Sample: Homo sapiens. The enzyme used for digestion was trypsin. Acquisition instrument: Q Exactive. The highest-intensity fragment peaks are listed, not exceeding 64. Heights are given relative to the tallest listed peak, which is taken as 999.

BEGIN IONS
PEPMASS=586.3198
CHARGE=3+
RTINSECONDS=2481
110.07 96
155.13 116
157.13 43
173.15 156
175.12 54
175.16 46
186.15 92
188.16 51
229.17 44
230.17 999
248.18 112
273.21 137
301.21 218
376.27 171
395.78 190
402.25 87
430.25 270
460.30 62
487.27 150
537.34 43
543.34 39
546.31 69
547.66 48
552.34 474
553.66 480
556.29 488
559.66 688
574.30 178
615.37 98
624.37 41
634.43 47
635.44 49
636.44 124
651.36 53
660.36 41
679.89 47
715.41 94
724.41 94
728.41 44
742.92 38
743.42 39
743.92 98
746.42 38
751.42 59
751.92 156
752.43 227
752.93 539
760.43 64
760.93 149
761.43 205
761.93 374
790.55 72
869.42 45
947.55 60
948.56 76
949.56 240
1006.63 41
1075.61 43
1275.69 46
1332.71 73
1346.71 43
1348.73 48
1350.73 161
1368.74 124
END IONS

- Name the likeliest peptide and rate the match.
  (+229.16)-AEGS(+79.97)PSEGK(+229.16)K(+229.16) 0.95

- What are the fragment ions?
  230.17 is tag ion, 273.21 is a1, 301.21 is b1, 376.27 is y1, 395.78 is y3++, 402.25 is a2, 430.25 is b2, 460.30 is y4++, 487.27 is b3, 543.34 is y6-H2O++, 552.34 is y6++, 553.66 is precursor-H3PO4+++, 556.29 is b4-H3PO4, 615.37 is y8-H3PO4++, 679.89 is y9-H3PO4++, 728.41 is internal PSEGK(+229.16), 790.55 is y3, 869.42 is b7-H3PO4, 1006.63 is y5